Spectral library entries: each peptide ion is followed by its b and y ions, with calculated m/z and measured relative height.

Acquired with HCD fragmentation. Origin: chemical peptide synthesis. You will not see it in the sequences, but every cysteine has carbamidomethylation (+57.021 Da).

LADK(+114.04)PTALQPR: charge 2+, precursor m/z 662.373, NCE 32
[175.1190,2%] (y1)
[185.1284,3%] (b2)
[272.1717,7%] (y2)
[300.1554,2%] (b3)
[391.7296,3%] (y7 2+)
[400.2303,3%] (y3)
[512.7985,7%] (y8 2+)
[513.3143,5%] (y4)
[542.2933,8%] (b4)
[570.3120,1%] (y9 2+)
[584.3515,3%] (y5)
[605.8306,3%] (y10 2+)
[685.3992,8%] (y6)
[782.4519,100%] (y7)
[1024.5898,4%] (y8)
[1139.6167,5%] (y9)
[1210.6538,2%] (y10)

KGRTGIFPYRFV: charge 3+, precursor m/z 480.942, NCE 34
[250.6506,2%] (b5 2+)
[265.1547,1%] (y2)
[307.1927,8%] (b6 2+)
[341.1896,34%] (y5 2+)
[380.7269,9%] (b7 2+)
[414.7238,4%] (y6 2+)
[421.2558,5%] (y3)
[500.2939,5%] (b5)
[584.3191,24%] (y4)
[613.3780,18%] (b6)
[656.8617,18%] (y11 2+)
[681.3719,100%] (y5)
[760.4464,6%] (b7)
[828.4403,8%] (y6)

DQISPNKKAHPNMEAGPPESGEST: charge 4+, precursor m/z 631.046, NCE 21
[120.0655,20%] (y1)
[207.0975,32%] (y2)
[244.0928,10%] (b2)
[357.1768,3%] (b3)
[530.9280,5%] (b14 3+)
[554.6070,12%] (b15 3+)
[573.6141,27%] (b16 3+)
[605.9651,34%] (b17 3+)
[638.3160,4%] (b18 3+)
[681.3302,27%] (b19 3+)
[706.2890,8%] (y7)
[710.3409,14%] (b20 3+)
[729.3480,8%] (b21 3+)
[731.3670,3%] (b13 2+)
[772.3622,51%] (b22 3+)
[795.8883,10%] (b14 2+)
[801.3729,15%] (b23 3+)
[803.3417,4%] (y8)
[831.4069,18%] (b15 2+)
[859.9176,100%] (b16 2+)
[908.4440,7%] (b17 2+)
[1021.4916,5%] (b19 2+)

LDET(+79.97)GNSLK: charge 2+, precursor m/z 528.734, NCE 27
[147.1128,19%] (y1)
[229.1183,83%] (b2)
[260.1969,7%] (y2)
[347.2289,13%] (y3)
[358.1609,9%] (b3)
[414.6786,11%] (y7 2+)
[461.2718,4%] (y4)
[472.1920,8%] (y8 2+)
[518.2933,34%] (y5)
[699.3073,16%] (y6)
[828.3499,40%] (y7)
[943.3768,100%] (y8)

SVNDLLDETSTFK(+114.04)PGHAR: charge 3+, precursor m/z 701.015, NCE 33
[175.1190,9%] (y1)
[187.1077,23%] (b2)
[246.1561,5%] (y2)
[301.1506,4%] (b3)
[383.2150,4%] (y3)
[390.2172,3%] (y6 2+)
[416.1776,9%] (b4)
[440.2365,4%] (y4)
[463.7514,2%] (y7 2+)
[514.2752,3%] (y8 2+)
[529.2617,2%] (b5)
[537.2892,100%] (y5)
[557.7913,5%] (y9 2+)
[608.3151,6%] (y10 2+)
[672.8364,3%] (y11 2+)
[730.3499,11%] (y12 2+)
[757.3727,2%] (b7)
[779.4271,20%] (y6)
[786.8919,11%] (y13 2+)
[843.4339,6%] (y14 2+)
[900.9474,2%] (y15 2+)
[926.4955,18%] (y7)
[957.9689,4%] (y16 2+)
[1007.5031,3%] (y17 2+)
[1027.5432,13%] (y8)
[1114.5752,18%] (y9)
[1215.6229,12%] (y10)
[1344.6655,5%] (y11)
[1459.6924,10%] (y12)
[1572.7765,3%] (y13)

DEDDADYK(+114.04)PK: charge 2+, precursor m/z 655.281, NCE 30
[147.1128,8%] (y1)
[244.1656,86%] (y2)
[245.0768,85%] (b2)
[360.1038,29%] (b3)
[475.1307,24%] (b4)
[486.3035,35%] (y3)
[533.2460,10%] (y8 2+)
[546.1678,10%] (b5)
[597.7673,4%] (y9 2+)
[649.3668,52%] (y4)
[661.1948,13%] (b6)
[764.3937,65%] (y5)
[824.2581,5%] (b7)
[835.4308,58%] (y6)
[950.4578,52%] (y7)
[1065.4847,100%] (y8)

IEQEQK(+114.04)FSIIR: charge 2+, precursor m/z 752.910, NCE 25
[175.1190,39%] (y1)
[243.1339,35%] (b2)
[288.2030,36%] (y2)
[371.1925,34%] (b3)
[401.2871,22%] (y3)
[488.3191,68%] (y4)
[500.2351,18%] (b4)
[503.2956,4%] (y7 2+)
[567.8170,5%] (y8 2+)
[628.2937,19%] (b5)
[631.8462,100%] (y9 2+)
[635.3875,77%] (y5)
[696.3675,81%] (y10 2+)
[870.4316,30%] (b6)
[877.5254,57%] (y6)
[1005.5840,61%] (y7)
[1017.5000,27%] (b7)
[1104.5320,11%] (b8)
[1134.6266,72%] (y8)
[1217.6161,13%] (b9)
[1262.6852,37%] (y9)
[1330.7002,18%] (b10)
[1391.7278,5%] (y10)

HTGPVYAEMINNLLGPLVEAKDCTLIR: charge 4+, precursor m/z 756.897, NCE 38
[175.1190,32%] (y1)
[201.1472,3%] (y3 2+)
[239.1139,29%] (b2)
[288.2030,7%] (y2)
[296.1353,5%] (b3)
[328.1635,6%] (b6 2+)
[363.6821,16%] (b7 2+)
[401.2871,5%] (y3)
[428.2034,10%] (b8 2+)
[453.2473,2%] (y7 2+)
[472.2623,3%] (y12 3+)
[488.7658,8%] (y8 2+)
[492.2565,46%] (b5)
[493.7237,2%] (b9 2+)
[502.3347,6%] (y4)
[553.2872,3%] (y9 2+)
[602.8214,16%] (y10 2+)
[655.3198,52%] (b6)
[659.3634,5%] (y11 2+)
[662.3654,59%] (y5)
[707.8898,28%] (y12 2+)
[720.8506,3%] (b13 2+)
[726.3569,38%] (b7)
[736.4005,51%] (y13 2+)
[777.3923,42%] (y6)
[792.9425,29%] (y14 2+)
[849.4846,4%] (y15 2+)
[855.3995,100%] (b8)
[905.4873,34%] (y7)
[906.5060,16%] (y16 2+)
[976.5244,56%] (y8)
[986.4400,54%] (b9)
[1060.5459,2%] (b20 2+)
[1099.5240,12%] (b10)
[1105.5670,78%] (y9)
[1204.6354,37%] (y10)
[1213.5670,5%] (b11)
[1317.7195,11%] (y11)
[1327.6100,5%] (b12)
[1414.7722,17%] (y12)
[1471.7937,32%] (y13)
[1584.8778,7%] (y14)

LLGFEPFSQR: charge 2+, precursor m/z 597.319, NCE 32
[175.1190,10%] (y1)
[227.1754,25%] (b2)
[284.1969,13%] (b3)
[317.6690,6%] (y5 2+)
[390.2096,5%] (y3)
[431.2653,2%] (b4)
[537.2780,4%] (y4)
[540.7773,3%] (y9 2+)
[560.3079,1%] (b5)
[634.3307,81%] (y5)
[763.3734,23%] (y6)
[910.4418,10%] (y7)
[967.4632,100%] (y8)
[1080.5472,9%] (y9)

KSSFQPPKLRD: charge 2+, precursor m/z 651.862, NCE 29
[216.1343,5%] (b2)
[290.1459,3%] (y2)
[303.1663,3%] (b3)
[363.2189,5%] (y6 2+)
[403.2299,3%] (y3)
[450.2347,4%] (b4)
[500.7823,1%] (y8 2+)
[544.2984,10%] (y9 2+)
[578.2933,15%] (b5)
[585.3431,10%] (b10 2+)
[587.8144,14%] (y10 2+)
[628.3777,12%] (y5)
[675.3461,2%] (b6)
[725.4304,100%] (y6)
[853.4890,11%] (y7)
[1000.5574,7%] (y8)
[1087.5895,11%] (y9)
[1174.6215,15%] (y10)

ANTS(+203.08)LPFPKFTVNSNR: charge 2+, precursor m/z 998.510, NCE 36
[175.1190,2%] (y1)
[287.1350,9%] (b3)
[376.1939,2%] (y3)
[490.2368,4%] (y4)
[531.7881,21%] (y9 2+)
[589.3052,5%] (y5)
[605.3224,5%] (y10 2+)
[653.8488,13%] (y11 2+)
[690.3529,8%] (y6)
[710.3908,4%] (y12 2+)
[837.4213,16%] (y7)
[965.5163,5%] (y8)
[1062.5691,53%] (y9)
[1209.6375,10%] (y10)
[1306.6677,100%] (b10)
[1419.7743,6%] (y12)
[1506.7838,1%] (b12)

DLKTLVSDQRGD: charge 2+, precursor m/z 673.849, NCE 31
[229.1183,5%] (b2)
[347.1674,3%] (y3)
[357.2133,13%] (b3)
[458.2609,27%] (b4)
[475.2259,46%] (y4)
[559.7936,55%] (y10 2+)
[571.3450,16%] (b5)
[578.8196,3%] (b10 2+)
[590.2529,7%] (y5)
[607.3304,5%] (b11 2+)
[616.3357,24%] (y11 2+)
[670.4134,13%] (b6)
[677.2849,66%] (y6)
[776.3533,60%] (y7)
[872.4724,7%] (b8)
[889.4374,54%] (y8)
[990.4850,100%] (y9)
[1118.5801,8%] (y10)

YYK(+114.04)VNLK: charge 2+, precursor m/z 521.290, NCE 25
[147.1128,12%] (y1)
[260.1969,5%] (y2)
[327.1339,22%] (b2)
[358.2267,6%] (y5 2+)
[374.2398,13%] (y3)
[439.7584,31%] (y6 2+)
[473.3082,32%] (y4)
[569.2719,19%] (b3)
[668.3402,5%] (b4)
[715.4461,100%] (y5)
[782.3832,3%] (b5)
[878.5094,23%] (y6)
[895.4672,7%] (b6)